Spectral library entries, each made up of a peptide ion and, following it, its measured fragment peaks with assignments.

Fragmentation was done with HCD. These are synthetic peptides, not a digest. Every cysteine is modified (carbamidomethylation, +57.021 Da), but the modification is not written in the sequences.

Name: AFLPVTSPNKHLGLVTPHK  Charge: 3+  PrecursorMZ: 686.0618
862.994, 100 y16^2+
575.665, 67 y16^3+
219.113, 45 b2
613.360, 23 y11-H2O^2+
764.933, 16 y14^2+
332.196, 12 b3
191.118, 12 y3^2+
751.447, 9 y7
569.662, 9
919.538, 7 y17^2+
853.989, 7 y16-H2O^2+
814.471, 7 y15^2+
381.224, 6 y3
714.410, 5 y13^2+
756.428, 5 y14-NH3^2+
197.128, 4 int PV
670.894, 4 y12^2+
653.368, 4 b12^2+
169.134, 4 int PV-CO
789.944, 4
487.772, 3
539.301, 3
680.064, 3 parent-H2O^3+
120.081, 3 immonium F
798.948, 3
677.342, 3
287.176, 3
147.113, 3 y1
129.102, 2 y1-H2O
482.272, 2 y4
607.360, 2
1077.592, 2
676.845, 2
185.129, 2
622.359, 2
211.144, 2 int LP
596.828, 2 b11^2+
1344.775, 2
431.232, 2
1001.584, 2 y9
668.332, 2
960.495, 2
956.040, 1
581.344, 1 y5
1243.718, 1 y11
572.822, 1
501.301, 1 y9^2+
516.284, 1
183.149, 1 int LP-CO
429.253, 1 b4
1002.411, 1
432.771, 1 y8^2+
694.426, 1 y6
532.969, 1
629.323, 1
843.436, 1
738.418, 1 b14^2+
1160.557, 1
662.381, 1 y12-NH3^2+
629.816, 1
755.933, 1 y14-H2O^2+
654.839, 1
422.228, 1
682.381, 1
Confidence: secure

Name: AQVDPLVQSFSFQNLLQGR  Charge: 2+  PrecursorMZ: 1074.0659
200.103, 100 b2
1424.729, 73 y12
211.144, 67 int PL
1296.671, 61 y11
1062.568, 39 y9
183.149, 39 int PL-CO
183.076, 33 b2-NH3
1209.637, 33 y10
326.172, 33 int DPL
1523.795, 30 y13
310.212, 29 int PLV
1733.938, 28 y15
1407.710, 28 y12-NH3
360.199, 24 y3
232.140, 22 y2
473.284, 22 y4
700.410, 19 y6
828.472, 17 y7
425.239, 17 int VDPL
975.533, 17 y8
438.271, 14 int PLVQ
299.171, 13 b3
624.336, 13 b6
175.119, 13 y1
586.365, 13 y5
343.163, 12 int QVD
414.198, 12 b4
228.134, 11 int QV
1406.722, 11 y12-H2O
723.403, 10 b7
312.155, 8 int VDP
325.152, 8
482.262, 8
1849.979, 8
397.173, 7 b4-NH3
213.087, 7 int DP
423.187, 6
683.382, 6 y6-NH3
509.308, 6
397.245, 6
166.049, 6
811.437, 6 y7-NH3
297.155, 6
254.150, 6
1279.645, 5 y11-NH3
326.135, 5
268.166, 5
243.111, 5
101.071, 5 immonium Q
172.108, 5 a2
511.250, 5 b5
590.295, 5
935.437, 5
1637.874, 5 y14 iso1
120.080, 4 immonium F
381.250, 4
211.107, 4
1636.879, 4 y14
298.175, 4
200.139, 4 int QV-CO
308.161, 4
553.294, 4
235.107, 4 int SF
1278.648, 4 y11-H2O
Confidence: secure